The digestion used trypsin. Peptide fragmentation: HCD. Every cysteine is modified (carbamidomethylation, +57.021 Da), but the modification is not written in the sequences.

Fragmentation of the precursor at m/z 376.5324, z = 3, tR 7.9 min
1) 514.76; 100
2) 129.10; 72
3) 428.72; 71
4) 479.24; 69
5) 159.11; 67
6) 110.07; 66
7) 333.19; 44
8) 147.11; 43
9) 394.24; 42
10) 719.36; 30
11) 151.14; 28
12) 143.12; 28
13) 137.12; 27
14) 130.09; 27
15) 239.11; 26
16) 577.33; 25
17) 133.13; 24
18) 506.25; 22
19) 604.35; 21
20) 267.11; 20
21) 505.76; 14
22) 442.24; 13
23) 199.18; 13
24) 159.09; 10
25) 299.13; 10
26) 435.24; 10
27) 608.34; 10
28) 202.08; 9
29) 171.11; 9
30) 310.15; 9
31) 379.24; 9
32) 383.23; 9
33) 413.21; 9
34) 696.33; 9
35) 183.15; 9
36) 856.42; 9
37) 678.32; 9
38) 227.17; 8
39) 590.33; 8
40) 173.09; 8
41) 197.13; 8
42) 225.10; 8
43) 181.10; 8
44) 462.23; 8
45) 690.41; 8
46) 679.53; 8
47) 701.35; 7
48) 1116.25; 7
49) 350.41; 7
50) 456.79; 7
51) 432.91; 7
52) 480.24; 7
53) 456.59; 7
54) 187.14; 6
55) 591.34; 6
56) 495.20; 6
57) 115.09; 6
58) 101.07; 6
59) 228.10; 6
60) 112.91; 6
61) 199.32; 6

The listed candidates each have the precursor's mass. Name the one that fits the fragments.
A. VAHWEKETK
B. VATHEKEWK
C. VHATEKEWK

Select B (VATHEKEWK). Series b and y, matched ions: 4 for A, 10 for B and 6 for C.

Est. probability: 99%
Peak identities:
147.11 → y1
333.19 → y2
462.23 → y3
590.33 → y4
719.36 → y5
856.42 → y6
428.72 → y6++
479.24 → y7++
514.76 → y8++
171.11 → b2
129.10 → y1-H2O
130.09 → y1-NH3
701.35 → y5-H2O
505.76 → y8-H2O++
506.25 → y8-NH3++
143.12 → a2
173.09 → AT internal
239.11 → TH internal
267.11 → HE internal
310.15 → ATH internal
110.07 → imm(H)
159.09 → imm(W)